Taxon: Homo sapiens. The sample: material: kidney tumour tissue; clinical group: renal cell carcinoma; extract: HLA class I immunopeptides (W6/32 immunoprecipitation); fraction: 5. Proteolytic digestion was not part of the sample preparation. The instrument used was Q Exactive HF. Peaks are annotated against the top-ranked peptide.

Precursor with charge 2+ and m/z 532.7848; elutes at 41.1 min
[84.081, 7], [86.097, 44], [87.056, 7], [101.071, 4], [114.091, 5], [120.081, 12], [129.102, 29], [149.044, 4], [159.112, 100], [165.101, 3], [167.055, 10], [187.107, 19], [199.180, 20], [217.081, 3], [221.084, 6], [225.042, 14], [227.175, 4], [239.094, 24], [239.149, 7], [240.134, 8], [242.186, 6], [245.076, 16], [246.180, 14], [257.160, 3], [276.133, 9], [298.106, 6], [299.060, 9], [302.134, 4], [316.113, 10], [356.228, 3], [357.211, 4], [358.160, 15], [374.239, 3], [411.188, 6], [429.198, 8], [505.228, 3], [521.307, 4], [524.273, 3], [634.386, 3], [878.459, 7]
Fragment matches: y2 246.18; y3 374.24; y4 521.31; y5 634.39; y7 878.46; b2 187.11; b3 302.13; y3-H2O 356.23; y3-NH3 357.21; a2 159.11; precursor-NH3(2+) 524.27; int(DE-CO) 217.08; int(DE) 245.08; int(QK) 257.16; int(FQ) 276.13; int(DEL) 358.16; int(DELF) 505.23; immonium K-NH3 84.08; immonium L/I 86.10; immonium Q 101.07; immonium F 120.08
Proposed peptide: SVDELFQKV
Chance of being right: 99%
Molecular formula: C48H77N11O16
Share of listed intensity explained: 60%
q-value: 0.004
Species: Homo sapiens
Precursor neutral mass: 1063.555 Da
Residues the ladder does not order: S1-V2, K8-V9